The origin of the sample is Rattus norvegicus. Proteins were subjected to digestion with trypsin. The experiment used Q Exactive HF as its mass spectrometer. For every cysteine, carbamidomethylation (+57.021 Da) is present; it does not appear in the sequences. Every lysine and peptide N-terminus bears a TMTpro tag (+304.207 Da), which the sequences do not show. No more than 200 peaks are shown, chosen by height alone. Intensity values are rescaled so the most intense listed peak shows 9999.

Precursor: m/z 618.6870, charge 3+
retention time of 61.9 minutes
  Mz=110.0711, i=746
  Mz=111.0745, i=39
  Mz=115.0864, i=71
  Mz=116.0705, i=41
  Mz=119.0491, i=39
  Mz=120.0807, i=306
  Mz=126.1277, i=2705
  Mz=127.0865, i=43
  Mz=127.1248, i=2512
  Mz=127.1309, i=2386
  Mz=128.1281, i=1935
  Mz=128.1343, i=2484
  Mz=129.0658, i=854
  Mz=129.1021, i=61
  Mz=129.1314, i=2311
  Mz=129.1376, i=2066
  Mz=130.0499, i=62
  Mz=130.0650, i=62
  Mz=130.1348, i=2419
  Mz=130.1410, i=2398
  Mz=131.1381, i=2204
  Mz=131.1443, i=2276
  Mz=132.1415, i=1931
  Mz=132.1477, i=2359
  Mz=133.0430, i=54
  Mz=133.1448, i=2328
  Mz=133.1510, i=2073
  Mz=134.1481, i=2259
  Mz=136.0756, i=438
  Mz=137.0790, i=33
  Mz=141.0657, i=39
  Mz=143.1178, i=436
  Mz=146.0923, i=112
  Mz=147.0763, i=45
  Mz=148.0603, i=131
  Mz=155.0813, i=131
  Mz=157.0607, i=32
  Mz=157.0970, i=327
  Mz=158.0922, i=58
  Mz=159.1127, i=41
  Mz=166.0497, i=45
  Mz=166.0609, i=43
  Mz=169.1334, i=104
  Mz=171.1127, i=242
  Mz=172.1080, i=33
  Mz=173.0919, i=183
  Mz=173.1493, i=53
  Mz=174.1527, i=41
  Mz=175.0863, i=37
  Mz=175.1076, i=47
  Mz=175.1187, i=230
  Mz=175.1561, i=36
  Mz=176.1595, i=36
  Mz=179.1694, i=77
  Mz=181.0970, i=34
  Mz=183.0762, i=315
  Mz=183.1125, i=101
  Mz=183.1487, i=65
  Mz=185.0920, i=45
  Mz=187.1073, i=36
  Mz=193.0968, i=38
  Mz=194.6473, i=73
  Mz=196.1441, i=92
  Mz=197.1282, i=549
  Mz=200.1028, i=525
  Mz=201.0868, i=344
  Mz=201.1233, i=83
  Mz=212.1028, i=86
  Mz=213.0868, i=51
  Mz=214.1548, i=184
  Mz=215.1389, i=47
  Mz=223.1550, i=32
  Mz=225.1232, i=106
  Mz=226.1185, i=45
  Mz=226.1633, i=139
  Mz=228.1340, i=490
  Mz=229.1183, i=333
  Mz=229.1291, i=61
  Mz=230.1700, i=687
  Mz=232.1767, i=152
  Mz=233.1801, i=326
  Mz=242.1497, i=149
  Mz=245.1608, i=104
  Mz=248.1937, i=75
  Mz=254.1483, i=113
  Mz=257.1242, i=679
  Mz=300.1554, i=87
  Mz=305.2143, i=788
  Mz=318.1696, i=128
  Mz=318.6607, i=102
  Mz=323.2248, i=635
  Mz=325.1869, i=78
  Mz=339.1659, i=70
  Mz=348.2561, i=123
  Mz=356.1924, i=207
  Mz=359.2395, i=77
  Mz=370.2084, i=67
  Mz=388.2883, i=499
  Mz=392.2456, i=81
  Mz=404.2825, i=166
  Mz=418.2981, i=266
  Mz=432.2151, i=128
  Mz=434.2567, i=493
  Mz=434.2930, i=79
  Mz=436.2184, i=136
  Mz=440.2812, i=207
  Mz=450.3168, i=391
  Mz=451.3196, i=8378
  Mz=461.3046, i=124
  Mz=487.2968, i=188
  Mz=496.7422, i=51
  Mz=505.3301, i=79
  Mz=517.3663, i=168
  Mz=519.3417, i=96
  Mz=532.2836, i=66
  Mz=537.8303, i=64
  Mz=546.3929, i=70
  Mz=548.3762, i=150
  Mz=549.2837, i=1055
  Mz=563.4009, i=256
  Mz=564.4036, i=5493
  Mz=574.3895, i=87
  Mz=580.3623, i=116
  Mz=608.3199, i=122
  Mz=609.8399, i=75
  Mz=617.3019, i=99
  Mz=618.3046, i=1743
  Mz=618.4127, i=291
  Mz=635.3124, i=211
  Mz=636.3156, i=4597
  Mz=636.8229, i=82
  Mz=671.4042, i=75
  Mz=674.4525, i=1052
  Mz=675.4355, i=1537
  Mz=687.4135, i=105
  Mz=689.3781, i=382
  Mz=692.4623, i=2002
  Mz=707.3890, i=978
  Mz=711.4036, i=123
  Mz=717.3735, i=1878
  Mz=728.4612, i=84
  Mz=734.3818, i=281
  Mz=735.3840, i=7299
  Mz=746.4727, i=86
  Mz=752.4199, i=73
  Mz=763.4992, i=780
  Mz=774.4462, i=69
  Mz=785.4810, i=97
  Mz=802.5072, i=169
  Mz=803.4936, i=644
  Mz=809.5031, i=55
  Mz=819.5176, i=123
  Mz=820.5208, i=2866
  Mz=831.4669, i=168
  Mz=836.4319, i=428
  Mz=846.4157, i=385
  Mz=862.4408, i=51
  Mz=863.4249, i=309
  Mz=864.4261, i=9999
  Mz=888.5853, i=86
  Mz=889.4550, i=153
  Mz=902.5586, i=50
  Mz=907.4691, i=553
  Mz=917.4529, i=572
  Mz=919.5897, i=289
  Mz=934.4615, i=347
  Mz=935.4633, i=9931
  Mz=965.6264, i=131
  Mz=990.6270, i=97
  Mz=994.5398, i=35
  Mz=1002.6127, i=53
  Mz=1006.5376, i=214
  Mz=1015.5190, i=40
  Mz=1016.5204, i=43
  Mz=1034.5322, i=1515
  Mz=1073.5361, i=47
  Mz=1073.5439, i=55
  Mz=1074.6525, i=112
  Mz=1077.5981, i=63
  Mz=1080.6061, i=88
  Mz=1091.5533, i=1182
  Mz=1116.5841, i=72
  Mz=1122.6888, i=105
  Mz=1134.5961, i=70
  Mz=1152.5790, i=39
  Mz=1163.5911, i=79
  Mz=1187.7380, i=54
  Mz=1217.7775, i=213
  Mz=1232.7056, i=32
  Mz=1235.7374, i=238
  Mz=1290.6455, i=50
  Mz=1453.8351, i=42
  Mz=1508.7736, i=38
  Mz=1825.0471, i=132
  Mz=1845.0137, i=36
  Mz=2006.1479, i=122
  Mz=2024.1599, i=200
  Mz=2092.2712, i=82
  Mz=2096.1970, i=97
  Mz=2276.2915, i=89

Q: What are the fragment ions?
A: y_1 (451.3196), y_1(2+) (226.1633), y_2 (564.4036), y_3 (692.4623), y_4 (763.4992), y_5 (820.5208), y_6 (919.5897), y_7 (990.6270), b_1 (434.2567), b_2 (549.2837), b_3 (636.3156), b_4 (735.3840), b_5 (864.4261), b_6 (935.4633), b_7 (1034.5322), b_8 (1091.5533), b_10 (1290.6455), y_1-NH3 (434.2930), y_2-H2O (546.3929), y_3-H2O (674.4525), y_3-NH3 (675.4355), y_4-NH3 (746.4727), y_5-NH3 (803.4936), y_6-NH3 (902.5586), b_4-H2O (717.3735), b_5-H2O (846.4157), b_6-H2O (917.4529), b_7-H2O (1016.5204), b_8-H2O (1073.5439), a_3 (608.3199), a_4 (707.3890), a_5 (836.4319), a_6 (907.4691), a_7 (1006.5376), int(GA) (129.0658), int(VG-CO) (129.1021), int(AV-CO) (143.1178), int(VG) (157.0970), int(SV-CO) (159.1127), int(AV) (171.1127), int(AQ-CO) (172.1080), int(EA-CO) (173.0919), int(EA-H2O) (183.0762), int(SV) (187.1073), int(AQ) (200.1028), int(EA) (201.0868), int(VE-CO) (201.1233), int(QL-CO) (214.1548), int(AVG) (228.1340), int(VE) (229.1183), int(QL) (242.1497), int(GAQ) (257.1242), int(VEA) (300.1554), int(VGAQ) (356.1924), int(GAQL) (370.2084), whole tag (305.2143), reporter (126.1277), reporter (127.1248), reporter (127.1309), reporter (128.1281), reporter (128.1343), reporter (129.1314), reporter (129.1376), reporter (130.1348), reporter (130.1410), reporter (131.1381), reporter (131.1443), reporter (132.1415), reporter (132.1477), reporter (133.1448), reporter (133.1510), reporter (134.1481)

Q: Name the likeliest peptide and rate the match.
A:
- EDSVEAVGAQLK (99%)